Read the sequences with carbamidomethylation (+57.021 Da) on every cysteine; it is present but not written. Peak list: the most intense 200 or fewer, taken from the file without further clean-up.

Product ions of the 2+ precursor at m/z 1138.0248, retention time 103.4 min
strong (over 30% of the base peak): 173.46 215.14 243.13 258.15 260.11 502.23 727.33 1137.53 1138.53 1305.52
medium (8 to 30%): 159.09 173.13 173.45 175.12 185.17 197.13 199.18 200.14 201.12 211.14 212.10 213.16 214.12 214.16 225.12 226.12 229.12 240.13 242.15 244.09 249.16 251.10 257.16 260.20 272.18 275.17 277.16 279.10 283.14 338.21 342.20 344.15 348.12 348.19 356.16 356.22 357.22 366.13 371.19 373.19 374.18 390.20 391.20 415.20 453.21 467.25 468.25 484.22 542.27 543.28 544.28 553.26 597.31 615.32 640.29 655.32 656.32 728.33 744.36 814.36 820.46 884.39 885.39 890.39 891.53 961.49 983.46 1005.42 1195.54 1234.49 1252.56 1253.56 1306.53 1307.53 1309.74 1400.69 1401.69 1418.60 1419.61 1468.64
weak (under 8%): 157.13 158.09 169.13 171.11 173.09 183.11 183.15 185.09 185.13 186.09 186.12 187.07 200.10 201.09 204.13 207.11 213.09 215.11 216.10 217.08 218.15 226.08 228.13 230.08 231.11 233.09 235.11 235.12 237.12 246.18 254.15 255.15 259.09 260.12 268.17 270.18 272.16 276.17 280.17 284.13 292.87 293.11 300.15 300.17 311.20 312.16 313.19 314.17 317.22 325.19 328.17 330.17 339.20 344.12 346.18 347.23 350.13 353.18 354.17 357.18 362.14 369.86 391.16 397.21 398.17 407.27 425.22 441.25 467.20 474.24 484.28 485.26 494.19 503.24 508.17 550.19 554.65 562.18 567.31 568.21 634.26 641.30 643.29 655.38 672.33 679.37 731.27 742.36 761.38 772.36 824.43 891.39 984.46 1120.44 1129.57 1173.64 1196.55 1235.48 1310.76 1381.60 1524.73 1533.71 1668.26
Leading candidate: ELMQIELIANDDYSSYDQK - almost certain
Mods: none; Formula: C98H151N23O37S; Cleavages seen: 16 of 18; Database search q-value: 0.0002; Source protein: Phophatidylinositol-4-phosphate 5-kinase (HMPREF0397_0610, D5RBM5); Protein positions: 154-172; Organism: Fusobacterium nucleatum
Identified fragments:
m/z 243.13: b2
m/z 215.14: a2
m/z 502.23: b4
m/z 1305.52: y11
m/z 727.33: y6
m/z 258.15: y2-NH3
m/z 373.19: internal LMQ
m/z 356.16: b3-H2O
m/z 275.17: y2
m/z 553.26: y4
m/z 640.29: y5
m/z 484.22: b4-H2O
m/z 1005.42: y8
m/z 1418.60: y12
m/z 1234.49: y10
m/z 1306.53: y11 iso1
m/z 371.19: internal QIE
m/z 390.20: y3
m/z 890.39: y7
m/z 597.31: b5-H2O
m/z 356.22: internal IEL
m/z 257.16: y2-H2O
m/z 615.32: b5
m/z 225.12: b2-H2O
m/z 744.36: b6
m/z 374.18: b3
m/z 348.12: internal DYS-H2O
m/z 1419.61: y12 iso1
m/z 1307.53: y11 iso2
m/z 366.13: internal DYS
m/z 728.33: y6 iso1
m/z 338.21: internal IEL-H2O
m/z 508.17: internal NDDY
m/z 891.39: y7 iso1
m/z 1120.44: y9
m/z 474.24: a4
m/z 1235.48: y10 iso1
m/z 484.28: internal QIEL
m/z 353.18: internal QIE-H2O
m/z 503.24: b4 iso1
m/z 641.30: y5 iso1
m/z 494.19: internal SYDQ
m/z 346.18: a3
m/z 276.17: y2 iso1

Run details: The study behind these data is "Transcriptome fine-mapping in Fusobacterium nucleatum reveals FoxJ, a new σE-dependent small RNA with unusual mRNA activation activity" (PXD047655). Sample source (organism): Fusobacterium nucleatum subsp. nucleatum ATCC 23726. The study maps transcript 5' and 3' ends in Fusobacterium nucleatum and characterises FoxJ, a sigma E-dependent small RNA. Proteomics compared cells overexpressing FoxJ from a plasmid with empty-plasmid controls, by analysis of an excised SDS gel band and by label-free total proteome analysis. Conditions of this sample: strain: ATCC 23726; material: cells; genome: NZ_CP028109.1. Cleavage enzyme: trypsin. MS/MS on Orbitrap Fusion, fragmentation by HCD.